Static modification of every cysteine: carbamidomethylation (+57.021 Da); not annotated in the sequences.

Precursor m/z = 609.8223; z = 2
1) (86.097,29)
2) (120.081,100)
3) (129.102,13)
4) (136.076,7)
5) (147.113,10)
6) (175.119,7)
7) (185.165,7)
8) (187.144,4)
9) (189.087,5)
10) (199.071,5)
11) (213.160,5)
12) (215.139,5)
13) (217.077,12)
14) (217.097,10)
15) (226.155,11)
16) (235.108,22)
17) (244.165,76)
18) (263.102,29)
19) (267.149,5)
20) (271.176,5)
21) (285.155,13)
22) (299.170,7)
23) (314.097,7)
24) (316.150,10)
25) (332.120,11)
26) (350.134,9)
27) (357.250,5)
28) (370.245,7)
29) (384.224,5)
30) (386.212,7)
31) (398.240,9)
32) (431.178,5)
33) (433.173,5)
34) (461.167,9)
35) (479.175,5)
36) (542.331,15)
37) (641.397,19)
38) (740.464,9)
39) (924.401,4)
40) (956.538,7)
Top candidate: FDSEVVGGAIPK, 0.99
PTMs: none | Elemental formula: C55H87N13O18 | Error: +0.7 ppm | Matched intensity: 77% | Cleavages seen: 8 of 11 | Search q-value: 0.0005 | Precursor neutral mass: 1217.630 Da
Ion assignments:
* 86.097 = immonium L/I
* 120.081 = immonium F
* 129.102 = y(1)-H2O+
* 147.113 = y(1)+
* 226.155 = y(2)-H2O+
* 235.108 = a(2)+
* 244.165 = y(2)+
* 263.102 = b(2)+
* 285.155 = int(VGGA)
* 299.170 = int(GGAI)
* 316.150 = int(SEV)
* 332.120 = b(3)-H2O+
* 350.134 = b(3)+
* 357.250 = y(3)+
* 431.178 = int(DSEV)
* 461.167 = b(4)-H2O+
* 479.175 = b(4)+
* 542.331 = y(6)+
* 641.397 = y(7)+
* 740.464 = y(8)+
* 956.538 = y(10)+

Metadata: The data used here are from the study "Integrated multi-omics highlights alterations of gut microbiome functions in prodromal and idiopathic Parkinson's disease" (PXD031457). Sample details: organism: human gut metagenome; material: feces. Proteolysis: trypsin. What were the spectra measured on? Q Exactive HF.